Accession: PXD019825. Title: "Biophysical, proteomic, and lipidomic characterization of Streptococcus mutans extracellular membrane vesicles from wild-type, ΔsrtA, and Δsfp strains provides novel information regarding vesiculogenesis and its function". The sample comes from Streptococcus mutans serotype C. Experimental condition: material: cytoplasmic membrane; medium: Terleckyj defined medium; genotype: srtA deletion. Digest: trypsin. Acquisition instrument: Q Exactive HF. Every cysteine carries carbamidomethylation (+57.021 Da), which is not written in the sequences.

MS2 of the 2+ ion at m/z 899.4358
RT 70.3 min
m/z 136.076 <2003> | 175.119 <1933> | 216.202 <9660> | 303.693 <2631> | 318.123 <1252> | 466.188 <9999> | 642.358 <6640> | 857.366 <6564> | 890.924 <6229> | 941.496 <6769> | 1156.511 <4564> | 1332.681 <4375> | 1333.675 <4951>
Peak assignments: [(175.119, "y1"), (466.188, "y3"), (857.366, "y6"), (1156.511, "y9"), (642.358, "b5"), (941.496, "b8"), (1332.681, "b11"), (318.123, "y2-NH3"), (890.924, "parent-NH3(2+)"), (136.076, "imm Y"), (1333.675, "b11 13C")]
Peptide candidates: {"RKEIDLADYLDMCR": 0.90}
PTMs: only the fixed ones; Formula: C75H124N22O25S2; Calculated mass: 1796.8549 Da; Matched intensity: 82%; Bond coverage: 4 of 13; Source protein: Isoleucine--tRNA ligase (ileS, Q8DVD3); Position in protein: 112-125; Species: Streptococcus mutans; Residues whose order the peaks leave open: R1-D5, L6-D8, Y9-D11, M12-C13